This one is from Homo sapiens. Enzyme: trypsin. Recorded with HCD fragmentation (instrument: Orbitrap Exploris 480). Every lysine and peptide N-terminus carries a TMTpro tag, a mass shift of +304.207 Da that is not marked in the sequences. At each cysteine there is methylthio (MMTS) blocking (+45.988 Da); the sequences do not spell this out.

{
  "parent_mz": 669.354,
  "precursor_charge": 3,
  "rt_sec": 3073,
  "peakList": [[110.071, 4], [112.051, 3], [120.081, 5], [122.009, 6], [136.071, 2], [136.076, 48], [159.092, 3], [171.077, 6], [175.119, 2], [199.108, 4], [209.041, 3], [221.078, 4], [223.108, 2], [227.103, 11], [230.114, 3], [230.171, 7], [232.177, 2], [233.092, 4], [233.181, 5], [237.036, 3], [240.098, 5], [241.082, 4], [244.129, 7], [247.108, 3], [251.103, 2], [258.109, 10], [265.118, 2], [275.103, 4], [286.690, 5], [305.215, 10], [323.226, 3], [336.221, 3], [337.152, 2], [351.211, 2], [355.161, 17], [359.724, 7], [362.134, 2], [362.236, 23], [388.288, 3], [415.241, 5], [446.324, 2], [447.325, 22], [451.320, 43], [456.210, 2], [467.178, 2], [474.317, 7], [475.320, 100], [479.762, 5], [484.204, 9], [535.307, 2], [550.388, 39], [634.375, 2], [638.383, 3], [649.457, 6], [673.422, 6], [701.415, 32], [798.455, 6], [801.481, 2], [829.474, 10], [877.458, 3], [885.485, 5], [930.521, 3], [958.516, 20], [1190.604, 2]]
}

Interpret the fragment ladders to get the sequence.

The neutral mass of the precursor (m/z 669.354, 3+) is 2005.040 Da.

The y ions, taken from the C-terminus, build up from water plus a proton (19.018):
y1 451.320: +432.302 = K(+304.21)
y2 550.388: +99.068 = V
y3 649.457: +99.069 = V
y4 798.455: +148.998 = C(+45.99)
y5 885.485: +87.030 = S
The whole peptide (MH+) lies 1120.56 above the last y ion, matching an unread stretch

From a start of one proton (1.007), the b ions read from the N-terminal end:
b1 362.236: +361.229 = G with the terminal +304.21
b2 475.320: +113.084 = L/I
b4 701.415: +226.095 = perhaps E + P (order unknown)
b5 829.474: +128.059 = Q
b6 958.516: +129.042 = E

Given the precursor mass, the b ion at 958.516 and the y ion at 885.485 break bonds that are 163.05 apart: Y

Together the steps give GL[226.095 Da]QEYSCVVK, with each open stretch written as its mass. L stands for leucine or isoleucine, which have the same mass.

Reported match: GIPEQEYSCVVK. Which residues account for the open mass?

226.095: PE, 226.095 by calculation
Peptide mass: 2005.051 Da (calculated).

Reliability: 99%
Identified fragments: 451.320 y1+ | 550.388 y2+ | 649.457 y3+ | 798.455 y4+ | 885.485 y5+ | 362.236 b1+ | 475.320 b2+ | 701.415 b4+ | 829.474 b5+ | 958.516 b6+ | 1190.604 b8-H2O+ | 447.325 a2+ | 673.422 a4+ | 801.481 a5+ | 930.521 a6+ | 199.108 PE-CO internal | 209.041 SC-CO internal | 223.108 YS-CO internal | 227.103 PE internal | 230.114 EQ-CO internal | 233.092 YS-H2O internal | 237.036 SC internal | 240.098 EQ-H2O internal | 251.103 YS internal | 258.109 EQ internal | 337.152 PEQ-H2O internal | 355.161 PEQ internal | 484.204 PEQE internal | 136.076 Imm-Y | 305.215 tag ion